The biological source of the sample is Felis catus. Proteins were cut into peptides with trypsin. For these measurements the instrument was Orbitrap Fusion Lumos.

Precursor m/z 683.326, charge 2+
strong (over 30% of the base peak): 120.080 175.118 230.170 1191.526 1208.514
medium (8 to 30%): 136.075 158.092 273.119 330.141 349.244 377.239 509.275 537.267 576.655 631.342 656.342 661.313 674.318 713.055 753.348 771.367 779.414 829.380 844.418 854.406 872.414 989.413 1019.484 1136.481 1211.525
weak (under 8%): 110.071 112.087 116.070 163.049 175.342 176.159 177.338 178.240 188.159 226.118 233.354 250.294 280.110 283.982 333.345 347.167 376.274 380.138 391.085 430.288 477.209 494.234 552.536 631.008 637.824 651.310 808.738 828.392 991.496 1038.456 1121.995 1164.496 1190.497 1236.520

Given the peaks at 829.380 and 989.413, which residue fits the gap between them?
Here the gap is 160.033, a match for cysteine (C) with carbamidomethylation with its residue mass of 160.031.

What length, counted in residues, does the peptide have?
Its length is 9 residues.

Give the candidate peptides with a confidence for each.
  (+229.16)-FC(+57.02)FSTFGDR, 0.99

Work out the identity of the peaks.
175.118 = y1 +R, 347.167 = y3 +GD, 494.234 = y4 +F, 829.380 = y7 +FST, 989.413 = y8 +C(+57.02), 377.239 = b1 +(+229.16)-F, 537.267 = b2 +C(+57.02), 771.367 = b4 +FS, 872.414 = b5 +T, 1019.484 = b6 +F, 1191.526 = b8 +GD, 158.092 = y1-NH3, 273.119 = y2-NH3, 330.141 = y3-NH3, 477.209 = y4-NH3, 854.406 = b5-H2O, 349.244 = a1, 509.275 = a2, 656.342 = a3, 844.418 = a5, 674.318 = precursor-H2O++, 112.087 = immonium R-NH3, 120.080 = immonium F, 230.170 = cleaved tag